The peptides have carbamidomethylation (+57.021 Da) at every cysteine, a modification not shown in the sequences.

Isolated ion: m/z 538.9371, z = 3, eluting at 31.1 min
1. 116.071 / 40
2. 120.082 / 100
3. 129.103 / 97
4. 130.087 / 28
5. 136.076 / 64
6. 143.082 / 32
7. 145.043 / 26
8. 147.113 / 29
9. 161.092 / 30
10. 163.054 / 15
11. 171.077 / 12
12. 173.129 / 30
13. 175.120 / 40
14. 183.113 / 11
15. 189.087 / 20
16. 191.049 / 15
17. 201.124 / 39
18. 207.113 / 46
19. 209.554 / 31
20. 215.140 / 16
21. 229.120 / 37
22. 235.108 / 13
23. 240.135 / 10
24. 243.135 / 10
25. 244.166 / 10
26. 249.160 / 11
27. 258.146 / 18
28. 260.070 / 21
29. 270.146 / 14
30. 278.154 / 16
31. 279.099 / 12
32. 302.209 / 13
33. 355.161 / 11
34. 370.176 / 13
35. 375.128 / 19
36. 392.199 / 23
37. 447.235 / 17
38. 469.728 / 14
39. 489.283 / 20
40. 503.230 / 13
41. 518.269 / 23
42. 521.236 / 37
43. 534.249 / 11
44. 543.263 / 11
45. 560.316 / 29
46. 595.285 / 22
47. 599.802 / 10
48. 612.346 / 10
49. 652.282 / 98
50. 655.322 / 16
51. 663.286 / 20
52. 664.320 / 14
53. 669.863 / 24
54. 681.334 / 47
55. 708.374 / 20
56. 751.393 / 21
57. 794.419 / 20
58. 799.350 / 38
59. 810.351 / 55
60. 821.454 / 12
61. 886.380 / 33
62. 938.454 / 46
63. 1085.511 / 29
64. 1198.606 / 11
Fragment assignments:
  120.082 immonium F
  129.103 y1-H2O
  130.087 y1-NH3
  147.113 y1
  161.092 a2
  171.077 b2-H2O
  189.087 b2
  258.146 y2-H2O
  270.146 b3-H2O
  469.728 y7^2
  534.249 y4
  543.263 y8^2
  599.802 y9^2
  655.322 y10-H2O^2
  663.286 y5
  664.320 y10^2
  810.351 y6
  938.454 y7
  1085.511 y8
  1198.606 y9
Assignment: STVELFKFEEEEK (confidence 0.99)
Modified residues: none | Molecular formula: C73H111N15O26 | Precursor error: +4.3 ppm | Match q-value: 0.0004 | Observed mass: 1613.789 Da | Residues whose order the peaks leave open: S1-T2

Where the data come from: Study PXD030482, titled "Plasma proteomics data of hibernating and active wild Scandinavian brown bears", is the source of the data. Sample from Ursus arctos arctos. Sample conditions: material: blood plasma (EDTA); extract: 50K MWCO filter permeate. Digestion protease: trypsin. Peptides were fragmented with HCD and the spectra were recorded on Q Exactive HF.